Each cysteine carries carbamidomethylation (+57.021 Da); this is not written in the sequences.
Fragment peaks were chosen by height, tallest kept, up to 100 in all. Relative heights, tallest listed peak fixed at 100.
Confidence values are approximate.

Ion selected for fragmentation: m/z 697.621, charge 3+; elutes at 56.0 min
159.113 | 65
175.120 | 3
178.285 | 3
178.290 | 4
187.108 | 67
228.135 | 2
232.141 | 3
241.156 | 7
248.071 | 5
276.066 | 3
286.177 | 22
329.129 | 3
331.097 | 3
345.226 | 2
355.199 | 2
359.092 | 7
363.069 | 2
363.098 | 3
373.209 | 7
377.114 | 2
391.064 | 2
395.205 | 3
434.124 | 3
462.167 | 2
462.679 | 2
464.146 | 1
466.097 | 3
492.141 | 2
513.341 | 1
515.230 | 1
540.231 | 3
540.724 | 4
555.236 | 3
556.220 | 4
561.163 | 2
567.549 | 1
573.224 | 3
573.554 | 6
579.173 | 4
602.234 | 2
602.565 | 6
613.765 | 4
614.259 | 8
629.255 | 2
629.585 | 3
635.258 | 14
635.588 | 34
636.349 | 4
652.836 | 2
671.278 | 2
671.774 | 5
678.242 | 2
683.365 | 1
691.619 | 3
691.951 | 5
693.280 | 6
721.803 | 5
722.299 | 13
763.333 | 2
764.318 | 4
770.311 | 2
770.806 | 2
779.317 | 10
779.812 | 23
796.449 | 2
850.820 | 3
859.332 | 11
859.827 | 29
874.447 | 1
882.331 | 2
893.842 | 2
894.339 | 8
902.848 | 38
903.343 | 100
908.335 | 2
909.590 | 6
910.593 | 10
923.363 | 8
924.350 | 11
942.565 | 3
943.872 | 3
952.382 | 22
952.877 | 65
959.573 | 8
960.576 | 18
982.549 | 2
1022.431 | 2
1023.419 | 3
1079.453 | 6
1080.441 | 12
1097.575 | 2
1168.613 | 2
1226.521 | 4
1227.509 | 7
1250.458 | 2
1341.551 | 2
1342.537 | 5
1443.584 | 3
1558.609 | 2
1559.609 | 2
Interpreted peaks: no ion series assigned
Leading candidate: no peptide assigned

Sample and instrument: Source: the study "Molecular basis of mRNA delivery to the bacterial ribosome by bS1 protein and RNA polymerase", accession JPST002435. Species: Escherichia coli. Sample conditions: fraction: peptide SEC fraction 11. The protease here was trypsin. The peptide ions were fragmented by HCD; the mass spectrometer was Orbitrap Fusion Lumos.